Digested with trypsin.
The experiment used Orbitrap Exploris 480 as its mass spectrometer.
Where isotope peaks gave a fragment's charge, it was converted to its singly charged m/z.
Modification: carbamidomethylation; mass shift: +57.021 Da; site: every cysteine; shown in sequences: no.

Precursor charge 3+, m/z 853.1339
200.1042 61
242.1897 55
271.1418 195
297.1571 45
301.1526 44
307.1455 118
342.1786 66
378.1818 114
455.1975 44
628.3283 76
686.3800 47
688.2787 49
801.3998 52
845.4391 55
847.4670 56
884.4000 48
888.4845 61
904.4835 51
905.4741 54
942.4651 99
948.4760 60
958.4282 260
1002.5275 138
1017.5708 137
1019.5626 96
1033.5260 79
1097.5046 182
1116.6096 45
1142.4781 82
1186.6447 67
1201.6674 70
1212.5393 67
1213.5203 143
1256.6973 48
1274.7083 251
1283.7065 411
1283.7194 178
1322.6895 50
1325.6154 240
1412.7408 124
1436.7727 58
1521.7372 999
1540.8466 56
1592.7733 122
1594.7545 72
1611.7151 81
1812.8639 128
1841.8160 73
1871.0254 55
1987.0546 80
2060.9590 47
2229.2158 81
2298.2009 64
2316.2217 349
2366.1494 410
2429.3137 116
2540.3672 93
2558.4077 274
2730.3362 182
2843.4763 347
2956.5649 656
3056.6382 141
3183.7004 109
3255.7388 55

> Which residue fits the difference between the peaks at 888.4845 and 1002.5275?
The gap amounts to 114.0430; the matching residue is asparagine (N) at residue mass 114.0429.

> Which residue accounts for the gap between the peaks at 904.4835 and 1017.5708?
The gap equals 113.0873 and corresponds to leucine or isoleucine (L/I), which has a residue mass of 113.0841.

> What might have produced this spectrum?
KISELDAFLKEPALNEANLSNLK (confidence 99%)

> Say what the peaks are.
b2 at 242.1897 | b6 at 686.3800 | prec-NH3^3+ at 847.4670 | y8 at 888.4845 | b8 at 904.4835 | y9 at 1002.5275 | b9 at 1017.5708 | y11 at 1186.6447 | b11-H2O at 1256.6973 | b11 at 1274.7083 | y12 at 1283.7065 | y13 at 1412.7408 | y14 at 1540.8466 | y18 at 1987.0546 | y20 at 2229.2158 | b21 at 2298.2009 | y21 at 2316.2217 | y22 at 2429.3137

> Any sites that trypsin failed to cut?
2 left uncut: after K1 and K10.

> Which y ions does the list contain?
y8, y9, y11, y12, y13, y14, y18, y20, y21 and y22.

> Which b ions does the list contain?
b2, b6, b8, b9, b11 and b21.